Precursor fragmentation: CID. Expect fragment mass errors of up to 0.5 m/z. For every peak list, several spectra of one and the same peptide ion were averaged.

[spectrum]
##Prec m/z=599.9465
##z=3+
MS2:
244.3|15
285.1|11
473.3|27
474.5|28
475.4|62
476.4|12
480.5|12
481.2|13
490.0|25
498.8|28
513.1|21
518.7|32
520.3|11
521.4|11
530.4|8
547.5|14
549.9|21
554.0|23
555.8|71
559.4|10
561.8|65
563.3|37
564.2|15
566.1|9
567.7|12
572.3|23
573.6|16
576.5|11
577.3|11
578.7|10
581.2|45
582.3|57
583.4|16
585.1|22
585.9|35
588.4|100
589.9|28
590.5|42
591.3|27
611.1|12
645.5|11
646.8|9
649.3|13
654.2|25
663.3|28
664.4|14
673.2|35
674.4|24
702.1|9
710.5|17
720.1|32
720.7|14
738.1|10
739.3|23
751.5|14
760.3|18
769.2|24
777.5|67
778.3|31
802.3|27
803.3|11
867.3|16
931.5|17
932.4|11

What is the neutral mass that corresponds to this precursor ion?
Mass (neutral) 1796.818 Da, computed as (m/z − 1.00728) × 3.

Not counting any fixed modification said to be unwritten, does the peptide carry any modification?
No.

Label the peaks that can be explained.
{"244.3": "y2", "473.3": "y4", "498.8": "b8++", "518.7": "y13+++", "530.4": "y9++", "561.8": "y14+++", "563.3": "b9++", "572.3": "y5", "611.1": "b5", "663.3": "b11++ or y11++", "673.2": "y6", "720.1": "y12++", "739.3": "b6", "777.5": "y13++", "802.3": "y7", "803.3": "y7 iso1", "867.3": "b7", "931.5": "y8", "932.4": "y8 iso1"}

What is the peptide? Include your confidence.
1) DEDNHQKEETVTQPK (confident)

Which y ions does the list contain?
y2, y4, y5, y6, y7, y8, y9, y12, y13 and y14.

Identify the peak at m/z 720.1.
That's y12++ at m/z 720.1, in other words the last 12 residues (NHQKEETVTQPK), charge 2+.

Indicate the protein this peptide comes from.
Coronin-like protein crn1 (crn1, O13923), residues 471 to 485.

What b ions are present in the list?
b5, b6, b7, b8 and b9.